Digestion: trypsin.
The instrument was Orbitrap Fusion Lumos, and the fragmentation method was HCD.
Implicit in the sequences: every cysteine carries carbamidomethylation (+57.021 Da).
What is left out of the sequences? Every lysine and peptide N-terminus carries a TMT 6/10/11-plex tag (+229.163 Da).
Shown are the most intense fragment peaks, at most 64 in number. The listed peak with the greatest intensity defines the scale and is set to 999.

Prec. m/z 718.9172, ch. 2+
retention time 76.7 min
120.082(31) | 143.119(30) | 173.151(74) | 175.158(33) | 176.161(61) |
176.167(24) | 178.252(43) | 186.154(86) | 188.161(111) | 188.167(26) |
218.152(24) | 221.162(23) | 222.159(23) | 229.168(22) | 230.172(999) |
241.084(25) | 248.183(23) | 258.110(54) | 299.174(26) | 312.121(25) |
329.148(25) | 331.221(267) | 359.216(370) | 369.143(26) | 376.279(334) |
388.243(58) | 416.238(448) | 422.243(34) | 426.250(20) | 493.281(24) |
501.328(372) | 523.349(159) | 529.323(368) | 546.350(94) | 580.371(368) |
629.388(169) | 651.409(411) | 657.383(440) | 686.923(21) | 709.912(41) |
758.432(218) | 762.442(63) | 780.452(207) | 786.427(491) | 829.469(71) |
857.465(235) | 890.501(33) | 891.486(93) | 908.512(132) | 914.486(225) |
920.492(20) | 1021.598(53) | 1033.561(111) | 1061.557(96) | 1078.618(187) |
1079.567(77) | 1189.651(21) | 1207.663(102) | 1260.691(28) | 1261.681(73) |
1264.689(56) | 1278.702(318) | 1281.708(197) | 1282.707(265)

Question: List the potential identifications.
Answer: EGLQEAGFK
Conf.: 99%
Runners-up: nothing close

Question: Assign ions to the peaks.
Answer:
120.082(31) [immonium F] | 143.119(30) [n/a] | 173.151(74) [n/a] | 175.158(33) [n/a] | 176.161(61) [n/a] |
176.167(24) [n/a] | 178.252(43) [n/a] | 186.154(86) [n/a] | 188.161(111) [n/a] | 188.167(26) [n/a] |
218.152(24) [n/a] | 221.162(23) [n/a] | 222.159(23) [n/a] | 229.168(22) [n/a] | 230.172(999) [tag ion] |
241.084(25) [n/a] | 248.183(23) [n/a] | 258.110(54) [int QE] | 299.174(26) [int GLQ] | 312.121(25) [n/a] |
329.148(25) [int QEA] | 331.221(267) [a1] | 359.216(370) [b1] | 369.143(26) [n/a] | 376.279(334) [y1] |
388.243(58) [a2] | 416.238(448) [b2] | 422.243(34) [n/a] | 426.250(20) [n/a] | 493.281(24) [n/a] |
501.328(372) [a3] | 523.349(159) [y2] | 529.323(368) [b3] | 546.350(94) [n/a] | 580.371(368) [y3] |
629.388(169) [a4] | 651.409(411) [y4] | 657.383(440) [b4] | 686.923(21) [n/a] | 709.912(41) [parent-H2O^2+] |
758.432(218) [a5] | 762.442(63) [y5-H2O] | 780.452(207) [y5] | 786.427(491) [b5] | 829.469(71) [a6] |
857.465(235) [b6] | 890.501(33) [y6-H2O] | 891.486(93) [y6-NH3] | 908.512(132) [y6] | 914.486(225) [b7] |
920.492(20) [n/a] | 1021.598(53) [y7] | 1033.561(111) [a8] | 1061.557(96) [b8] | 1078.618(187) [y8] |
1079.567(77) [n/a] | 1189.651(21) [n/a] | 1207.663(102) [n/a] | 1260.691(28) [n/a] | 1261.681(73) [n/a] |
1264.689(56) [n/a] | 1278.702(318) [n/a] | 1281.708(197) [n/a] | 1282.707(265) [n/a]

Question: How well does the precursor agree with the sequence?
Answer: Compared with the calculated m/z (718.9111), the error amounts to +8.5 ppm.

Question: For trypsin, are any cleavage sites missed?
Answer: No.

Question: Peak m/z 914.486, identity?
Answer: m/z 914.486 is identified as b7, representing the first 7 residues (EGLQEAG), charge 1+.

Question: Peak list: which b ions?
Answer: b1, b2, b3, b4, b5, b6, b7 and b8.